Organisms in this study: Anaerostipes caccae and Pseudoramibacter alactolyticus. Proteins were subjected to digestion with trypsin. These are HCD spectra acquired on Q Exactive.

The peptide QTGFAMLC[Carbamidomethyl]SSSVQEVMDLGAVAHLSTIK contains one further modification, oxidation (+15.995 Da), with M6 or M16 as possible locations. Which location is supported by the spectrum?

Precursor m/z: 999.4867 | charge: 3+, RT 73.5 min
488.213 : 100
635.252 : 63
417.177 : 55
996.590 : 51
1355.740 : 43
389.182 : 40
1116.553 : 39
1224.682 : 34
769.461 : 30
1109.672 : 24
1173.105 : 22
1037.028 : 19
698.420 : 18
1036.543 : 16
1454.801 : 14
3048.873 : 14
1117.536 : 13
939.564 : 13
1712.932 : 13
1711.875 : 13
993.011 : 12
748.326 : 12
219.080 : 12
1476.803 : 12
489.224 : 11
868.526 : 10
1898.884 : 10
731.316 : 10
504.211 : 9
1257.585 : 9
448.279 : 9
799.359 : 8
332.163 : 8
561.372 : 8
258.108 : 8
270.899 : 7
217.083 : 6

There is a fit between y21(2+) at 1116.553, y22(2+) at 1173.105 and y13 at 1355.740 and M6, and none between y21(2+) at 1116.553, y22(2+) at 1173.105 and y13 at 1355.740 and M16. The modification resides on M6; written in full, QTGFAM[Oxidation]LC[Carbamidomethyl]SSSVQEVMDLGAVAHLSTIK.

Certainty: very strong
Fragment assignments: 219.08 -> internal-AM[Oxidation], 258.11 -> internal-QE, 332.16 -> internal-AM[Oxidation]L, 417.18 -> b4-17, 448.28 -> y4, 488.21 -> b5-17, 635.25 -> b6-17, 698.42 -> y6, 748.33 -> b7-17, 769.46 -> y7, 868.53 -> y8, 939.56 -> y9, 993.01 -> y19(2+), 996.59 -> y10, 1036.54 -> y20(2+), 1109.67 -> y11, 1116.55 -> y21(2+), 1173.11 -> y22(2+), 1224.68 -> y12, 1355.74 -> y13, 1454.80 -> y14